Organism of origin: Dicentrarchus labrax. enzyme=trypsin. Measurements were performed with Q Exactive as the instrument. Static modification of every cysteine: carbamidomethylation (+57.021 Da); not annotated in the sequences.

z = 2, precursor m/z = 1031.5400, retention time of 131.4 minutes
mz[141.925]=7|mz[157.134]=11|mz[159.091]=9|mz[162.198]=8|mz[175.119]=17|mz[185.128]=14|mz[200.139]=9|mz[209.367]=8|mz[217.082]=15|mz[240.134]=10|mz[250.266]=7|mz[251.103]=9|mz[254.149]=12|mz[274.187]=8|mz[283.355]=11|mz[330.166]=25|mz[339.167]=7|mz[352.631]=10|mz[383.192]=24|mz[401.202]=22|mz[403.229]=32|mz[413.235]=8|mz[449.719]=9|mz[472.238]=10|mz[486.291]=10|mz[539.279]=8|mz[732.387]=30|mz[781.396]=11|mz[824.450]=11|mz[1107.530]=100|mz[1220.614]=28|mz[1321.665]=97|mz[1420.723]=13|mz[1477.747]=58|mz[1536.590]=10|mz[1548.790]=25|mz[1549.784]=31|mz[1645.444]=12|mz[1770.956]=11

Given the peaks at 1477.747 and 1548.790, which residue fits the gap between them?
The difference is 71.043, which corresponds to alanine (A), residue mass 71.037.

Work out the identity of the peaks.
157.134 is a2, 175.119 is y1, 185.128 is b2, 217.082 is int(SE), 254.149 is b3-H2O, 274.187 is y2, 330.166 is int(ISE), 383.192 is b4-H2O, 401.202 is b4, 403.229 is y3, 732.387 is y6, 824.450 is b9-H2O, 1107.530 is y9, 1220.614 is y10, 1321.665 is y11, 1420.723 is y12, 1477.747 is y13, 1548.790 is y14, 1549.784 is y14 M+1

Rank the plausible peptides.
AISELAGVTLPYDTLDEVR
Certainty: near certain

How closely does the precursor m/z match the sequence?
m/z (calc) = 1031.5388; error = +1.2 ppm.